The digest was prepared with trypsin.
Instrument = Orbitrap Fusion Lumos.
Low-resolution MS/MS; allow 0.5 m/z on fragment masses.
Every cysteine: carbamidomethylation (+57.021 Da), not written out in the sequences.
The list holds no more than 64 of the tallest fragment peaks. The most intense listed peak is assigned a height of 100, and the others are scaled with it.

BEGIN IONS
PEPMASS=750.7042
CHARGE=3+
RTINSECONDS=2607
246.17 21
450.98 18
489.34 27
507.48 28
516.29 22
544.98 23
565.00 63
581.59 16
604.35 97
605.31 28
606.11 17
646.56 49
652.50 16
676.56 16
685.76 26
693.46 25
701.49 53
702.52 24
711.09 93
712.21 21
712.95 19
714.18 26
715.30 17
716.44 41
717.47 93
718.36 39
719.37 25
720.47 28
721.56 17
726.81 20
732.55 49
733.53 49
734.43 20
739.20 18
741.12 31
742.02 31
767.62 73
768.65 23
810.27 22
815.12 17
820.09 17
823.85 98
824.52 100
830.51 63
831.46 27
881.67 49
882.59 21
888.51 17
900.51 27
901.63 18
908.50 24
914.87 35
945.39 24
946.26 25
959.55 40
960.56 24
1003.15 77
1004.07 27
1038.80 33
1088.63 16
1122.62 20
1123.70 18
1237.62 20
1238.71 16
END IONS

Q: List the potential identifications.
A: GKRAEDGSVIDYELIDQDAR
Conf.: confident, 99%
Other candidates: n/a

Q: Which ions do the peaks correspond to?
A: 246.17: y2; 450.98: b9++; 489.34: y4; 507.48: b10++; 565.00: b11++; 604.35: y5; 605.31: y5 13C; 646.56: b12++; 711.09: b13++; 717.47: y6; 718.36: y6 13C; 767.62: b14++; 815.12: b15-H2O++; 823.85: b15++; 830.51: y7; 831.46: y7 13C; 881.67: b16++; 900.51: b9; 901.63: b9 13C; 945.39: b17++; 959.55: y8; 960.56: y8 13C; 1003.15: b18++; 1038.80: b19++; 1122.62: y9; 1237.62: y10; 1238.71: y10 13C

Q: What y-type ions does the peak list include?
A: y2, y4, y5, y6, y7, y8, y9 and y10.